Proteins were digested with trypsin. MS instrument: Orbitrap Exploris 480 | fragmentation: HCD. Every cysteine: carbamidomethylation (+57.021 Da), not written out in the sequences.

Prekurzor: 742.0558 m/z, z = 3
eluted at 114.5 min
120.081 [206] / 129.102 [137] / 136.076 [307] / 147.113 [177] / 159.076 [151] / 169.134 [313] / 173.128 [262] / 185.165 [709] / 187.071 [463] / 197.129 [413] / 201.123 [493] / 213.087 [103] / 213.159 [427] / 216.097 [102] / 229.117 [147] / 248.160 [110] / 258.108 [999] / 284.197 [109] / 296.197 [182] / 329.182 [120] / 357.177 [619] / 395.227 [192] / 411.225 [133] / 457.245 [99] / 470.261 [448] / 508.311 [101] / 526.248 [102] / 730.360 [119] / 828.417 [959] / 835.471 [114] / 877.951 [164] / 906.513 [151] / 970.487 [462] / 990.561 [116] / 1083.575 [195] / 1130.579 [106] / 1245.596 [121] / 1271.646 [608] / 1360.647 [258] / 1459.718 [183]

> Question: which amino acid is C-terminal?
That is lysine (K).

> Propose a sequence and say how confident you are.
#1 DAAVLVPVVDDGEEAHVIFTK	firm

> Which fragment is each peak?
120.081 -> immonium F | 129.102 -> y1-H2O | 147.113 -> y1 | 159.076 -> a2 | 169.134 -> int. VP-CO | 187.071 -> b2 | 197.129 -> int. VP | 248.160 -> y2 | 258.108 -> b3 | 284.197 -> int. AVL | 296.197 -> int. VPV | 329.182 -> a4 | 357.177 -> b4 | 395.227 -> y3 | 411.225 -> int. PVVD | 470.261 -> b5 | 508.311 -> y4 | 526.248 -> int. PVVDD | 730.360 -> y13++ | 828.417 -> y15++ | 877.951 -> y16++ | 1130.579 -> y10 | 1245.596 -> y11 | 1360.647 -> y12 | 1459.718 -> y13
Apparently also in the isolation window: LVSTLGDDILFYK [z=2] - 213.159 -> b2 | 457.245 -> y3 | 970.487 -> y8 | 1083.575 -> y9 | 1271.646 -> y11